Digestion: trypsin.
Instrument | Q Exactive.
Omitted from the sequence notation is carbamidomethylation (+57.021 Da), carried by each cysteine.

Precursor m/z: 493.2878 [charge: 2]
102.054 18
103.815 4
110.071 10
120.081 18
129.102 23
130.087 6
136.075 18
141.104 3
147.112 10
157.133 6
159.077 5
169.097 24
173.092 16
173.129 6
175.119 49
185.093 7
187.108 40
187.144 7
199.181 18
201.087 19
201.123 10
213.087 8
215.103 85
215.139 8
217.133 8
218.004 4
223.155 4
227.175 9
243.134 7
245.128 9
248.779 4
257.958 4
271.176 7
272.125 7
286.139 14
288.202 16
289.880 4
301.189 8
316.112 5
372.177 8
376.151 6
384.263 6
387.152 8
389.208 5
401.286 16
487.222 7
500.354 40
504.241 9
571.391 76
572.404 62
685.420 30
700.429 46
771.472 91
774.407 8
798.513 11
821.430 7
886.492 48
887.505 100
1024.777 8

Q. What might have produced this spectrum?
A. VDAEAVLIR - almost certain

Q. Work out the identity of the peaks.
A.
y_1: 175.119
y_2: 288.202
y_3: 401.286
y_4: 500.354
y_5: 571.391
y_6: 700.429
y_7: 771.472
y_8: 886.492
b_2: 215.103
b_3: 286.139
y_2-NH3: 271.176
y_3-NH3: 384.263
a_2: 187.108
int(AE-CO): 173.092
int(LI-CO): 199.181
int(AE): 201.087
int(LI): 227.175
int(AEA): 272.125
int(DAE): 316.112
int(DAEA): 387.152
imm E: 102.054